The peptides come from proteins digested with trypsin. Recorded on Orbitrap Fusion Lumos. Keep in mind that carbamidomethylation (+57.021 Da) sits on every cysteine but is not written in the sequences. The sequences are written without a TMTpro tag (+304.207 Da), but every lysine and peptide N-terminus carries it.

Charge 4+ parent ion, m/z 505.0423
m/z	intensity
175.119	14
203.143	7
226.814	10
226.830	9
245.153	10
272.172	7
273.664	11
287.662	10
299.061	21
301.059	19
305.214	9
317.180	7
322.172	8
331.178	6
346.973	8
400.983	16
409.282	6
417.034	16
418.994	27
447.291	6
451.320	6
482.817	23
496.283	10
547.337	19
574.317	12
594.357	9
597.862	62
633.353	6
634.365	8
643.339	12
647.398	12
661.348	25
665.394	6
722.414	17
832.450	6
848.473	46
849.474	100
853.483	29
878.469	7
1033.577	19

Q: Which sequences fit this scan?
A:
1. M(ox)QGSVTEFLKPR (high)

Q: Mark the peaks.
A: {"175.12": "y1+", "272.17": "y2+", "409.28": "y4++", "482.82": "y5++", "547.34": "y6++", "597.86": "y7++", "647.40": "y8++", "305.21": "intact tag"}

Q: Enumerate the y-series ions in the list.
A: y1, y2, y4, y5, y6, y7 and y8.

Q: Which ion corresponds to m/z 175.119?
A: For m/z 175.119, the assignment is y1+: the last residue (R), charge 1+.

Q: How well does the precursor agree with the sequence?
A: Error +3.8 ppm vs. calculated m/z 505.0404.